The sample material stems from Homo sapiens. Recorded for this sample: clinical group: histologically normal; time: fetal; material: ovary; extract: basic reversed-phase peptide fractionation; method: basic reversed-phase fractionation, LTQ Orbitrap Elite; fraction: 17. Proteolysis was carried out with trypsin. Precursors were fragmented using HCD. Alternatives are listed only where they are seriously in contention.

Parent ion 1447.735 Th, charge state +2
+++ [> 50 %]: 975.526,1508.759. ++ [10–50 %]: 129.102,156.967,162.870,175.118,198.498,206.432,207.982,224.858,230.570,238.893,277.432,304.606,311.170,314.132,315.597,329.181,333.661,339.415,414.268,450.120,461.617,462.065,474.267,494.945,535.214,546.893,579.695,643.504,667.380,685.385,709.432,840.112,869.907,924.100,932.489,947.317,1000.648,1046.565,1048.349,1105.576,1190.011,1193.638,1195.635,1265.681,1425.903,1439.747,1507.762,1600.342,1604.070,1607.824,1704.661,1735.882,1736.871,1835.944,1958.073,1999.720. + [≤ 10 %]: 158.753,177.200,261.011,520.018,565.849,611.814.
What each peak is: 975.526 -> y8, 1736.871 -> y15 M+1, 1046.565 -> y9, 175.118 -> y1, 1507.762 -> y13, 311.170 -> b4-H2O, 474.267 -> y4, 1735.882 -> y15, 685.385 -> b7, 667.380 -> b7-H2O, 1193.638 -> y10, 329.181 -> b4
Interpretation: AGLSLKDM[Oxidation]DLVEVNEAFAPQYLAVER (0.90)
Mods: oxidation on M8
Chemical formula: C128H204N32O42S
Cleavages seen: 9 of 25
Protein match: 3-ketoacyl-CoA thiolase, mitochondrial (ACAA2, P42765)
Location: 307-332
Organism: Homo sapiens
Measured neutral mass: 2893.455 Da
Residues whose order the peaks leave open: A1-S4, L5-D7, M8-V11, E12-V13, N14-A16, P19-L22, A23-E25